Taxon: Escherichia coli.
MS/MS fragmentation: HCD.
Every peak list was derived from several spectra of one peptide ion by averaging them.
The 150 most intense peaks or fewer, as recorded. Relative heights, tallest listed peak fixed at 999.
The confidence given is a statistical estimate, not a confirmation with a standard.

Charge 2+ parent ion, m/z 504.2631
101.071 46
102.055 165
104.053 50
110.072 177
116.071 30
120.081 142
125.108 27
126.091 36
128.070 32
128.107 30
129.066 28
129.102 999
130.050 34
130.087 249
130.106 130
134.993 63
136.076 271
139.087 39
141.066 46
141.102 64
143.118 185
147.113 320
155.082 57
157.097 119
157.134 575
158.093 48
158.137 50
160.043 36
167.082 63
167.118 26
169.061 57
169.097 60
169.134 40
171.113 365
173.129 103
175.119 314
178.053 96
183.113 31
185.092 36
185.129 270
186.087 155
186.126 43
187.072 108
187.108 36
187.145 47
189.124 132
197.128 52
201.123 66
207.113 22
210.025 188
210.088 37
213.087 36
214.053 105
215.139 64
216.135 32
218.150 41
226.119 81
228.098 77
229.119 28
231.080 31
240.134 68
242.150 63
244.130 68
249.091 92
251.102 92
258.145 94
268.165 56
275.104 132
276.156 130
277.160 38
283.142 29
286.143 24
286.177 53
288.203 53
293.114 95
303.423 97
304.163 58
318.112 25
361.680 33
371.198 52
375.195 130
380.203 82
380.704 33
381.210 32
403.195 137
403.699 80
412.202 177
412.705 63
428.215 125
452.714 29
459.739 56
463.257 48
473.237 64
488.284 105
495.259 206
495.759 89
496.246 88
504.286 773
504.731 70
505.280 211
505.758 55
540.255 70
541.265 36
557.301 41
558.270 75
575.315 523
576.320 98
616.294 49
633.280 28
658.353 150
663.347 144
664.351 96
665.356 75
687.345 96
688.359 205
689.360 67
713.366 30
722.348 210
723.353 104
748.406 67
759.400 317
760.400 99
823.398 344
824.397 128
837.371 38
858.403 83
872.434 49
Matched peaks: E immonium 102.055 | M immonium 104.053 | a2 157.134 | y1-NH3 158.093 | a2 M+1 158.137 | b2-H2O 167.118 | y1 175.119 | b2 185.129 | b3-H2O 268.165 | b3 286.177 | y2 304.163 | y6^2 361.680 | y3 375.195 | y7-CH4SO^2 380.203 | y7-CH4SO^2 M+1 380.704 | y7-CH4SO^2 M+2 381.210 | y7-H2O^2 403.195 | y7-H2O^2 M+1 403.699 | y7^2 412.202 | y7^2 M+1 412.705 | y8-H2O^2 459.739 | y4 488.284 | precursor-H2O^2 495.259 | precursor-H2O^2 M+1 495.759 | y5-H2O 557.301 | y5 575.315 | y5 M+1 576.320 | y6-CH4SO 658.353 | y6 722.348 | y6 M+1 723.353 | y7-CH4SO 759.400 | y7-CH4SO M+1 760.400 | y7 823.398 | y7 M+1 824.397
Suggested sequence: ALTM[Oxidation]SLAER (confident, 99%)
Modifications: oxidation on M4 | Theoretical neutral mass: 1006.5117 Da | Intensity explained: 35% | Protein's organism: Escherichia coli